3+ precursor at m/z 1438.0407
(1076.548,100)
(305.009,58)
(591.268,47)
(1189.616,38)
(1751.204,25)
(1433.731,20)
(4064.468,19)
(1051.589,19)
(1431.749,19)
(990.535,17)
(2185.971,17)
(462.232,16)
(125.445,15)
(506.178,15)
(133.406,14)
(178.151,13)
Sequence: TTDVTGIIHLPEGVEMVMPGDNTEMNVELISTIAIEEGTR - uncertain, 60%
Measured neutral mass: 4311.100 Da
Explained peaks:
(1076.548,100) = y10
(305.009,58) = none
(591.268,47) = y5
(1189.616,38) = y11
(1751.204,25) = none
(1433.731,20) = b14
(4064.468,19) = none
(1051.589,19) = b10
(1431.749,19) = y13
(990.535,17) = none
(2185.971,17) = none
(462.232,16) = y4
(125.445,15) = none
(506.178,15) = none
(133.406,14) = none
(178.151,13) = none

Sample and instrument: Species of origin: Bacillus subtilis subsp. subtilis str. 168. Recorded for this sample: strain: 168. Peptides were generated by digestion with trypsin. These spectra were measured on Q Exactive.